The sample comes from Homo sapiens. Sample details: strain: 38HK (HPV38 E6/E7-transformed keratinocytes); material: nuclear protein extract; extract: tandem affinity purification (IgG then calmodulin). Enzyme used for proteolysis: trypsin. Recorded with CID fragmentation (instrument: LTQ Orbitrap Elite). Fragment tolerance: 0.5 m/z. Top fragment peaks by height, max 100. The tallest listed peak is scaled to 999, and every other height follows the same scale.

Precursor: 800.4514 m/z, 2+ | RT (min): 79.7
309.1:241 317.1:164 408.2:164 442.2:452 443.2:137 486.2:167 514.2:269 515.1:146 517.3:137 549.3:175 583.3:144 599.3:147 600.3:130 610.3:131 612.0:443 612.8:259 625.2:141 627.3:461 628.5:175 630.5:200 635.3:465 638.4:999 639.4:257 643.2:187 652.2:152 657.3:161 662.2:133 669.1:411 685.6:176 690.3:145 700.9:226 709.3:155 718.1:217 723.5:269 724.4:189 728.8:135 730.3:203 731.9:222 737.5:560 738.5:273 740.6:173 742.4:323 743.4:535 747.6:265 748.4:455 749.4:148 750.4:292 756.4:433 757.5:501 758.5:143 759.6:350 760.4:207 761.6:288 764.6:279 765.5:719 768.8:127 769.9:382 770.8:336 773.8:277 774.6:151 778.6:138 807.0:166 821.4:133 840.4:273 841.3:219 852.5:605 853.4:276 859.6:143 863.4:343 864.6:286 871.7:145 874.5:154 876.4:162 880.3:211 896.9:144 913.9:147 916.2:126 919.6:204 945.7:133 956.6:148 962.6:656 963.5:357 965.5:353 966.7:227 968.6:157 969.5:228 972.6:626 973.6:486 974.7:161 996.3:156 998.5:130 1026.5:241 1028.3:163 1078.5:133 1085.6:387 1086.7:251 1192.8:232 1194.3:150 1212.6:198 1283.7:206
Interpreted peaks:
442.2 → y4
638.4 → y6 +PV
737.5 → y7 +V
852.5 → y8 +D
965.5 → y9 +L
1078.5 → y10 +L
1192.8 → y11 +N
750.4 → y14^2 +HAV
309.1 → b3 +(carb)-GHA
408.2 → b4 +V
635.3 → b6 +NL
748.4 → b7 +L
863.4 → b8 +D
962.6 → b9 +V
443.2 → y4 iso1
639.4 → y6 iso1
738.5 → y7 iso1
749.4 → b7 iso1
853.4 → y8 iso1
963.5 → b9 iso1
First choice: (carb)-GHAVNLLDVPVPVAR [80%]; else something else [20%]
Observed mass: 1598.888 Da